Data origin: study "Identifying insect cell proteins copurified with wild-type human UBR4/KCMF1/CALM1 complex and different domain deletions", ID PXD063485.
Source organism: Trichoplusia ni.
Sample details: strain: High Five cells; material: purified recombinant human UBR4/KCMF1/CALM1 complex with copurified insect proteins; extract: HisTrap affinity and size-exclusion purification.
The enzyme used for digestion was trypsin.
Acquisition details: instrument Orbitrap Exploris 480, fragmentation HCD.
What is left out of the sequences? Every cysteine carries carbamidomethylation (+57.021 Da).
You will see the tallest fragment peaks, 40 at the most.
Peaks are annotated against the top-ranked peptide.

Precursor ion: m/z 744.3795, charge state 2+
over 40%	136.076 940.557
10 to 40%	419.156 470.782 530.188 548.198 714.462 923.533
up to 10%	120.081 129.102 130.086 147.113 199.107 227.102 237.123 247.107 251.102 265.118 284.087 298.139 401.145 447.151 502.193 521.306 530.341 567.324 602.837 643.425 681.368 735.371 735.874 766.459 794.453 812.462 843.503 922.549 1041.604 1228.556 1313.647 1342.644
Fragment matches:
147.113 y1 +K
530.341 y4 +RNL
643.425 y5 +L
714.462 y6 +A
843.503 y7 +E
940.557 y8 +P
470.782 y8 2+
1041.604 y9 +T
521.306 y9 2+
602.837 y10 2+ +Y
284.087 b3 +[Glu->pyro-Glu]-EGD
447.151 b4 +Y
548.198 b5 +T
1228.556 b11
129.102 y1-H2O
130.086 y1-NH3
922.549 y8-H2O
923.533 y8-NH3
530.188 b5-H2O
419.156 a4
735.371 p-H2O 2+
199.107 int TP
227.102 int PE
237.123 int YT-CO
247.107 int YT-H2O
265.118 int YT
298.139 int PEA
567.324 int PEALR
681.368 int PEALRN
136.076 immonium Y
735.874 p-H2O 2+ iso1
Suggested sequence: [Glu->pyro-Glu]-EGDYTPEALRNLK
ID confidence: favoured, 75%
Other candidates: another sequence or form (outside chance, 25%)
Neutral mass: 1486.744 Da